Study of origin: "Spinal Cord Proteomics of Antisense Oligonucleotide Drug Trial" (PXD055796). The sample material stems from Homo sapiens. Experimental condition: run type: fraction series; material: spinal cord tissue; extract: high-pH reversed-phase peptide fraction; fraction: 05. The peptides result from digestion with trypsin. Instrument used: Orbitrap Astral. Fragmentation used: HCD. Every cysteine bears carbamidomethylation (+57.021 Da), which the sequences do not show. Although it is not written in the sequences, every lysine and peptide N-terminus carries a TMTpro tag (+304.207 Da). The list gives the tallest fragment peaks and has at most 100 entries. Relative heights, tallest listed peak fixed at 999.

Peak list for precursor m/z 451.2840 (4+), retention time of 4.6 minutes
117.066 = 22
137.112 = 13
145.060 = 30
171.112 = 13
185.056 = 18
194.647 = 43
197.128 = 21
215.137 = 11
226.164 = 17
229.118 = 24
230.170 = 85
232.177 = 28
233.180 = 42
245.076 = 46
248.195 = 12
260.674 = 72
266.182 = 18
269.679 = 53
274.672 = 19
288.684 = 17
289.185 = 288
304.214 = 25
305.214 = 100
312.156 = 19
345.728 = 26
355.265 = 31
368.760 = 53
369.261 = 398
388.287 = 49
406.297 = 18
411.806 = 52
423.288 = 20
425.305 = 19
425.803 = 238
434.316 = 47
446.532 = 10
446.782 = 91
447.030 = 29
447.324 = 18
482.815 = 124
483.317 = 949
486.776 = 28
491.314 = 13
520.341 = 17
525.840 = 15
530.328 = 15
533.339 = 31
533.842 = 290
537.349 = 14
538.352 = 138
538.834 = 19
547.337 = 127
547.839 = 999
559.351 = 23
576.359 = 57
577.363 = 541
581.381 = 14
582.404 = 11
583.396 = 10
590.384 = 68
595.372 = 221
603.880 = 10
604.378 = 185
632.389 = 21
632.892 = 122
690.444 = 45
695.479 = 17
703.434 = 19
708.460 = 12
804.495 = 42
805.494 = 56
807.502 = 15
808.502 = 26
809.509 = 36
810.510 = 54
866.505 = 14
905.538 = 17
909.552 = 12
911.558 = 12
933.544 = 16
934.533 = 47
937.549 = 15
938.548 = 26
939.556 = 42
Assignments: 226.164 [y1^2 +K], 538.352 [y2 +S], 269.679 [y2^2], 595.372 [y3 +G], 708.460 [y4 +L], 369.261 [b1^2 +K], 425.803 [b2^2 +L], 483.317 [b3^2 +D], 547.839 [b4^2 +E], 604.378 [b5^2 +L], 632.892 [b6^2 +G], 520.341 [y2-18], 260.674 [y2-18^2], 577.363 [y3-18], 289.185 [y3-18^2], 690.444 [y4-18], 345.728 [y4-18^2], 538.834 [b4-18^2], 446.782 [p-18^4], 447.030 [p-17^4], 117.066 [int GS-28], 145.060 [int GS], 171.112 [int LG], 229.118 [int LD], 245.076 [int DE], 305.214 [tag ion]
Rank 1: KLDELGSK
Conf.: confident, 99%
Modifications: only the fixed ones | Formula: C62[13C]21H143N13[15N]6O23 | Mass error: -3.4 ppm | Share of listed intensity explained: 70% | Bonds covered: 7 of 7 | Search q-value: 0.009 | Protein match: Claudin-11 (CLDN11, O75508) | Position in protein: 43-50 | Protein's organism: Homo sapiens